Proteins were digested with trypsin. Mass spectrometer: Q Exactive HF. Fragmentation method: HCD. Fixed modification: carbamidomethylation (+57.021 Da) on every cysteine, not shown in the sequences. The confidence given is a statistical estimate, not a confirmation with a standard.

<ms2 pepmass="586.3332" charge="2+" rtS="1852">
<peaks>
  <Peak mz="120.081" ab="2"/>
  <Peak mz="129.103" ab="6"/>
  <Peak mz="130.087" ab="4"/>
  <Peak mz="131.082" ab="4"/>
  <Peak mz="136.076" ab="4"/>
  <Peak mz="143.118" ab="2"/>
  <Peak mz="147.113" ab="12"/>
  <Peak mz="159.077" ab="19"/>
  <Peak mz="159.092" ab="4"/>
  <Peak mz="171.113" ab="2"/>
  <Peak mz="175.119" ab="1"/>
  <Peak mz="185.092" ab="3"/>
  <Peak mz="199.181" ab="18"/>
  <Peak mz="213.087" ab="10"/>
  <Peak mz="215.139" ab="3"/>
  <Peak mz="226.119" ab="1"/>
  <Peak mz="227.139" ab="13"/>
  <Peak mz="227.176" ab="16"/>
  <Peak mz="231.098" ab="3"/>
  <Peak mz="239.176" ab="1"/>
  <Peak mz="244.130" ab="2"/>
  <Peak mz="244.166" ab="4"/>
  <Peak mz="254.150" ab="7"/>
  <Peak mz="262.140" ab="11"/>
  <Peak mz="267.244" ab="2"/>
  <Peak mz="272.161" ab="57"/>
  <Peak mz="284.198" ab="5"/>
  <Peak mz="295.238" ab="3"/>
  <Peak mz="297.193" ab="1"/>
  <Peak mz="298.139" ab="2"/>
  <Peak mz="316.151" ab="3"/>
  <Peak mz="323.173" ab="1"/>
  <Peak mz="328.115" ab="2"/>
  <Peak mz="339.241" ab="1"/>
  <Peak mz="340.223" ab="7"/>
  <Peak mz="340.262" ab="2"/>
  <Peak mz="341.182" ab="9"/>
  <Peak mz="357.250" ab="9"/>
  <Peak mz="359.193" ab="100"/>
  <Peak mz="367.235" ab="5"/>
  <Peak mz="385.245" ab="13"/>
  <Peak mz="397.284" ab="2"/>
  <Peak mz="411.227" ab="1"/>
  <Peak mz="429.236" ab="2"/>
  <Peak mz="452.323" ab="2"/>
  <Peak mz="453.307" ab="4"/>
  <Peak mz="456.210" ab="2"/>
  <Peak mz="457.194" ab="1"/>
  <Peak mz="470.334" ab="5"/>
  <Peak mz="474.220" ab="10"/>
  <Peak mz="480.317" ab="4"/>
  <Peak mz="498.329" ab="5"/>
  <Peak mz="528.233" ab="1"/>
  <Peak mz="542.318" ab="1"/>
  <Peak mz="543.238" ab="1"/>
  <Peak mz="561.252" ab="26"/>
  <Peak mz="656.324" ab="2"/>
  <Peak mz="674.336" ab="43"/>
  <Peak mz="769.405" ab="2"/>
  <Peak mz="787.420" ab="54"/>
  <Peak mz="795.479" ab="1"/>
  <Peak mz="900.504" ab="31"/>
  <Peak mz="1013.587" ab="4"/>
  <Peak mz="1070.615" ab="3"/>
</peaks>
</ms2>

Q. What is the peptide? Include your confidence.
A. TGLLLLSDPDK [secure, 99%]

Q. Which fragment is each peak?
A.
y1-H2O: 129.103
y1-NH3: 130.087
a2: 131.082
int. GL-CO: 143.118
y1: 147.113
b2: 159.077
int. GL: 171.113
int. DP-CO: 185.092
int. LL-CO: 199.181
int. DP: 213.087
int. LL: 227.176
y2-H2O: 244.130
a3: 244.166
b3-H2O: 254.150
y2: 262.140
b3: 272.161
int. GLL: 284.198
int. LSD-H2O: 298.139
int. LSD: 316.151
int. DPD: 328.115
int. LLL: 340.262
y3-H2O: 341.182
a4: 357.250
y3: 359.193
b4-H2O: 367.235
b4: 385.245
int. GLLL: 397.284
int. LLSD: 429.236
y4-H2O: 456.210
y4-NH3: 457.194
a5: 470.334
y4: 474.220
b5-H2O: 480.317
b5: 498.329
y5-H2O: 543.238
y5: 561.252
y6-H2O: 656.324
y6: 674.336
y7-H2O: 769.405
y7: 787.420
y8: 900.504
y9: 1013.587
y10: 1070.615